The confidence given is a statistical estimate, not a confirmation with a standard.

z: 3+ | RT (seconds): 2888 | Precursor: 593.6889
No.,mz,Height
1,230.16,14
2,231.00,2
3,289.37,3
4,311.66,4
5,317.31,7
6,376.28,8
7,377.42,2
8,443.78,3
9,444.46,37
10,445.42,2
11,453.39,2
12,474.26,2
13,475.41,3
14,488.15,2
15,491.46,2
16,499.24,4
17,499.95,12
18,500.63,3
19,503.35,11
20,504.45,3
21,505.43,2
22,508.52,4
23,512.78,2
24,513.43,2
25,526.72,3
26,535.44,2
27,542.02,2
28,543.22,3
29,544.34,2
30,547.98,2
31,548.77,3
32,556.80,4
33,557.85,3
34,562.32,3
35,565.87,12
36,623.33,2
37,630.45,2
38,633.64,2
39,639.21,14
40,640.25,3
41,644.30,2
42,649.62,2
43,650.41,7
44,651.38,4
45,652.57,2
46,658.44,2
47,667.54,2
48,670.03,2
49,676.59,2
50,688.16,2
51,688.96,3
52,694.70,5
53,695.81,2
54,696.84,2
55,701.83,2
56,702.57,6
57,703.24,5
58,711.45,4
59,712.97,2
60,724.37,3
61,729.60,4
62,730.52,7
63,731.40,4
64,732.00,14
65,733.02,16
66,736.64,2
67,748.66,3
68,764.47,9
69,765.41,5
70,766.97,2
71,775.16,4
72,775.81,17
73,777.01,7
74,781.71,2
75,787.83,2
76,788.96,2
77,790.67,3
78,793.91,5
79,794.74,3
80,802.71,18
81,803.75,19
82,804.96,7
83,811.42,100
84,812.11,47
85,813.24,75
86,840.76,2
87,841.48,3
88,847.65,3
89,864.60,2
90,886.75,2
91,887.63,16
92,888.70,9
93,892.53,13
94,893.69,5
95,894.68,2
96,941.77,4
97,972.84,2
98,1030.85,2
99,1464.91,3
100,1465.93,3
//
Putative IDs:
  (+229.16)-SWFNQPGK(+229.16)K(+229.16) (prob. 99%)
Modifications: a TMT 6/10/11-plex tag on the N-terminus, a TMT 6/10/11-plex tag on K8 and a TMT 6/10/11-plex tag on K9 | Elemental formula: C75[13C]12H134N17[15N]3O19 | Calculated monoisotopic mass: 1778.0448 Da | Precursor error: +0.1 ppm | Bonds covered: 7 of 8 | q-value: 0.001 | Protein match: 60S ribosomal protein L13 (PCAL00307_LOCUS21707, A0A7S4A7F1) | Species: Pelagomonas calceolata
Annotated peaks: y1 376.28 | y3 790.67 | y4 887.63 | y4^2+ 444.46 | y5^2+ 508.52 | y7^2+ 639.21 | y8^2+ 732.00 | b1 317.31 | b2 503.35 | b3 650.41 | b4 764.47 | b5 892.53 | b8^2+ 702.57 | a2 475.41 | y1 M+1 377.42 | b2 M+1 504.45 | b4 M+1 765.41 | y4 M+1 888.70 | b5 M+1 893.69

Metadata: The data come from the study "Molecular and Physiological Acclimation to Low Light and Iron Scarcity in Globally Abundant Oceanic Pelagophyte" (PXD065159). Source organism: Pelagomonas calceolata. The sample: strain: CCMP1756; material: cells; medium: Aquil synthetic seawater; mixed conditions: iron replete, deplete and resupply at high and low light, day and night, plus pooled reference; fraction: 4. Proteolytic enzyme: trypsin. Precursors were fragmented using CID; instrument: LTQ Orbitrap Velos. The fragment scans are low resolution (about ±0.5 m/z).